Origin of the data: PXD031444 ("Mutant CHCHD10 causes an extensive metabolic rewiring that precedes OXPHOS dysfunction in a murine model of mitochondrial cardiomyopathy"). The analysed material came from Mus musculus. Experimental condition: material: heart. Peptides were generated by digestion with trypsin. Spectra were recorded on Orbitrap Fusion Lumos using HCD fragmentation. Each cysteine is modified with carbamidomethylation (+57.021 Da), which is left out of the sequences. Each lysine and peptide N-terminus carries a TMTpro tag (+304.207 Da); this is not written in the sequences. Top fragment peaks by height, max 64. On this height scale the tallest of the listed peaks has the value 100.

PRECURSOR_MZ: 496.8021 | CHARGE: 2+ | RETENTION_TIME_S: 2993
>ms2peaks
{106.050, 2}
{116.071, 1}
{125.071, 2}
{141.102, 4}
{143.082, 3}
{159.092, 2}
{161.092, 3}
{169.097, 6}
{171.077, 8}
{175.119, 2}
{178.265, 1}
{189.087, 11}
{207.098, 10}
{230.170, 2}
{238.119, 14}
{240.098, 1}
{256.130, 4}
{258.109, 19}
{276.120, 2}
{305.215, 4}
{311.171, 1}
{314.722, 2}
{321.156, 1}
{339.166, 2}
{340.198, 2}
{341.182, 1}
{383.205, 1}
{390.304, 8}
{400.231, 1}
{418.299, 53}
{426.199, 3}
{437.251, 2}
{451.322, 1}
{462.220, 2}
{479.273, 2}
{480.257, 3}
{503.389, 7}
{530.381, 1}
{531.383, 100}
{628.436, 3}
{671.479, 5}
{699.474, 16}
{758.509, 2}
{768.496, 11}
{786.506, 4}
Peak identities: 106.050 (y1); 141.102 (internal PA-CO); 169.097 (internal PA); 189.087 (y2-H2O); 207.098 (y2); 238.119 (internal PAS-H2O); 256.130 (internal PAS); 276.120 (y3-H2O); 305.215 (whole tag); 390.304 (a1); 418.299 (b1); 462.220 (y5); 503.389 (a2); 531.383 (b2); 628.436 (b3); 671.479 (a4); 699.474 (b4); 758.509 (a5); 768.496 (b5-H2O); 786.506 (b5)
ID: LIPASTS (confidence 0.99)
PTMs: only the fixed ones
Formula: C38[13C]7H78N8[15N]2O14
Calculated monoisotopic mass: 991.5875 Da
Explained intensity: 80%
Backbone bonds with an ion: 6 of 6
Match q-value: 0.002
Organism: Mus musculus